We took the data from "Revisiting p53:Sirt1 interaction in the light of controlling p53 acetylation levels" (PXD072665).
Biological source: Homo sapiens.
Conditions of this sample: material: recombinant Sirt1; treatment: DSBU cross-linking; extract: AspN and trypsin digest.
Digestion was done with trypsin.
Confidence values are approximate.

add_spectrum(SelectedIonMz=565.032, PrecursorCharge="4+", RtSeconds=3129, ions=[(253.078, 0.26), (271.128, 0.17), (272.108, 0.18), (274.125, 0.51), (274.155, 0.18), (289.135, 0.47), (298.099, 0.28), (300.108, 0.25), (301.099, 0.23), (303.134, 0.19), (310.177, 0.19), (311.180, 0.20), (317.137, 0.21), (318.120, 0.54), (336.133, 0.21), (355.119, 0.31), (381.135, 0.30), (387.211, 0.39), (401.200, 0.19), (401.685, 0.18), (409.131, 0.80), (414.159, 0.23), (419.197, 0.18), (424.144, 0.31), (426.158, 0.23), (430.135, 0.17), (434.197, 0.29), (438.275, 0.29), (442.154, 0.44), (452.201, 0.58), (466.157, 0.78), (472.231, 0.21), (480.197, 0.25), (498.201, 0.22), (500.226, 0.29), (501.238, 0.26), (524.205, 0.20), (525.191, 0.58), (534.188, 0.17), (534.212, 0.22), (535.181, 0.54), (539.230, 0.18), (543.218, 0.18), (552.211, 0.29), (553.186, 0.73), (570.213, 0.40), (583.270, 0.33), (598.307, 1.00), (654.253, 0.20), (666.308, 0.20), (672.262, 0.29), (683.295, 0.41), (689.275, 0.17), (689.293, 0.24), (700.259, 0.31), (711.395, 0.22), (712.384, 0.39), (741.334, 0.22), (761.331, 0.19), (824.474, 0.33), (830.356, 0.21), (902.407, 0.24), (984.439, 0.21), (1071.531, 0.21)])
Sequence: IIQC[Carbamidomethyl]HGSFATASC[Carbamidomethyl]LIC[Carbamidomethyl]KYK (high, 90%)
Modifications: carbamidomethylation on C4, carbamidomethylation on C13 and carbamidomethylation on C16
Cleavages seen: 7 of 18
Taxon: Homo sapiens
Neutral mass: 2256.099 Da
Interpreted peaks: 598.31 = y4 | 824.47 = y6 | 438.28 = y3 | 711.40 = y5 | 472.23 = b8++ | 1071.53 = y8 | 310.18 = y2